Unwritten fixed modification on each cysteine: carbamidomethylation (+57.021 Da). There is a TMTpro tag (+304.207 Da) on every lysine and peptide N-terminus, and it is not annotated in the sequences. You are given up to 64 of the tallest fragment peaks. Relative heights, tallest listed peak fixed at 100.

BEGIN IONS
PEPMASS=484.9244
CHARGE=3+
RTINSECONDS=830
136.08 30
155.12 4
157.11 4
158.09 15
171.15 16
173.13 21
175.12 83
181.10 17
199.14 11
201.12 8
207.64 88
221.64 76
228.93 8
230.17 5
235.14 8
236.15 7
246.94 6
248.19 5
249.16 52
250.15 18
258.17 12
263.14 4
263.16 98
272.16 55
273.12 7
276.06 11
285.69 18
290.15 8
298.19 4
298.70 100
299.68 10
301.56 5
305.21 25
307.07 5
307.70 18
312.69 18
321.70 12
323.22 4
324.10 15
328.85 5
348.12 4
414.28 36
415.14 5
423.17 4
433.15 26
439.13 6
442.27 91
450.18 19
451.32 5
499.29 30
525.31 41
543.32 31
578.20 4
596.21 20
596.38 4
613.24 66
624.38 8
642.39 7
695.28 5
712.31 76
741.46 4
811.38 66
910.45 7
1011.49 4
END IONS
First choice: HTVVVYCDR
Certainty: near certain, 99%
Elemental formula: C57[13C]7H102N16[15N]2O18S
Theoretical neutral mass: 1451.7516 Da
Precursor error: -0.1 ppm
Backbone bonds with an ion: 8 of 8
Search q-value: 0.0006
Source protein: Dephospho-CoA kinase domain-containing protein (Dcakd, Q6AY55)
Protein's organism: Rattus norvegicus
Precursor neutral mass: 1451.751 Da
Residues the ladder does not order: none
Peak assignments:
y1: 175.12
y2: 290.15
y3: 450.18
y4: 613.24
y5: 712.31
y6: 811.38
y7: 910.45
y8: 1011.49
b1: 442.27
b1++: 221.64
b2: 543.32
b2++: 272.16
b3: 642.39
b3++: 321.70
b4: 741.46
y1-H2O: 157.11
y1-NH3: 158.09
y2-NH3: 273.12
y3-NH3: 433.15
y4-NH3: 596.21
y5-NH3: 695.28
b2-H2O: 525.31
b2-H2O++: 263.16
b3-H2O: 624.38
b3-H2O++: 312.69
a1: 414.28
int VV-CO: 171.15
int TV-CO: 173.13
int VV: 199.14
int TV: 201.12
int VY-CO: 235.14
int VY: 263.14
int CD: 276.06
int YC: 324.10
int VYC: 423.17
int YCD: 439.13
imm Y: 136.08
tag ion: 305.21

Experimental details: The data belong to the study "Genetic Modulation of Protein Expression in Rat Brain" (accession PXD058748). The sample analysed here came from Rattus norvegicus. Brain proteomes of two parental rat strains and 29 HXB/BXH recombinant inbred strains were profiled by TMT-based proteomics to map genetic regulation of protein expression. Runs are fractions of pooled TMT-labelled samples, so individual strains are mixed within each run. Sample details: material: whole brain. Protein digestion was performed with trypsin. MS2 spectra: HCD, acquired on Orbitrap Fusion.